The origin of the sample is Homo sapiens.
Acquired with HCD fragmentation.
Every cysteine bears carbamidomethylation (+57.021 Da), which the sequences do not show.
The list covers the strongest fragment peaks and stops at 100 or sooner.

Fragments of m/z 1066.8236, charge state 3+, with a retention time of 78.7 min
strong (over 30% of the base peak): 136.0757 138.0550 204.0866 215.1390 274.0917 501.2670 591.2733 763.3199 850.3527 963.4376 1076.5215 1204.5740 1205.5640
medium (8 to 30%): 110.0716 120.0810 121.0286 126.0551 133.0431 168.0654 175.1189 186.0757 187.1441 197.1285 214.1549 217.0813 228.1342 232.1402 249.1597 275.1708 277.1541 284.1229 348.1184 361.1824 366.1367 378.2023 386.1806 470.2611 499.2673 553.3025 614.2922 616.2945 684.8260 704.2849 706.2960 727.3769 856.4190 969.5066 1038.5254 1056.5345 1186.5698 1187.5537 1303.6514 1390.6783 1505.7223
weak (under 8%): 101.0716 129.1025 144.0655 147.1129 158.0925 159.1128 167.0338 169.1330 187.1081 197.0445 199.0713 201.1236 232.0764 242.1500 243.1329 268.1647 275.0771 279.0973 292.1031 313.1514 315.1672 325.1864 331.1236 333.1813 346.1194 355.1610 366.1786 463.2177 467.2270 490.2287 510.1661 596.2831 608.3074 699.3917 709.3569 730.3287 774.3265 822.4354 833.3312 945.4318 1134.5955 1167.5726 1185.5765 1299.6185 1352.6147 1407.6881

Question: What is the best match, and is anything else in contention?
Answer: FTHLDIELSENCAYDSVQIISGDTEEGR, 99%

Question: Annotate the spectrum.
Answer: y1 +R (175.1189), y2 +G (232.1402), y3 +E (361.1824), y4 +E (490.2287), y5 +T (591.2733), y6 +D (706.2960), y7 +G (763.3199), y8 +S (850.3527), y9 +I (963.4376), y10 +I (1076.5215), y11 +Q (1204.5740), y12 +V (1303.6514), y13 +S (1390.6783), b3 +FTH (386.1806), b4 +L (499.2673), b5 +D (614.2922), b6 +I (727.3769), b7 +E (856.4190), b8 +L (969.5066), b9 +S (1056.5345), b10 +E (1185.5765), b11 +N (1299.6185), b12(2+) +C (730.3287), y1-NH3 (158.0925), y8-NH3 (833.3312), y9-H2O (945.4318), y11-H2O (1186.5698), y11-NH3 (1187.5537), b5-H2O (596.2831), b9-H2O (1038.5254), b10-H2O (1167.5726), internal-SV-CO (159.1128), internal-SV (187.1081), internal-SE-H2O (199.0713), internal-LS (201.1236), internal-QI-CO (214.1549), internal-IE-CO (215.1390), internal-SE (217.0813), internal-VQ (228.1342), internal-CA (232.0764), internal-QI (242.1500), internal-IE (243.1329), internal-YD (279.0973), internal-SVQ (315.1672), internal-SEN (331.1236), internal-NCA (346.1194), internal-HLD (366.1786), internal-THLD (467.2270), internal-CAYD (510.1661), immonium Q (101.0716), immonium H (110.0716), immonium F (120.0810), immonium C(cam) (133.0431), immonium Y (136.0757)

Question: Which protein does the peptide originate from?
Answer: Complement C1s subcomponent (C1S, P09871), residues 54 to 81.

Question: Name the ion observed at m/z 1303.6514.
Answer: m/z 1303.6514: y12, the last 12 residues (VQIISGDTEEGR), charge 1+.

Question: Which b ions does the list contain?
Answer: b3, b4, b5, b6, b7, b8, b9, b10, b11 and b12.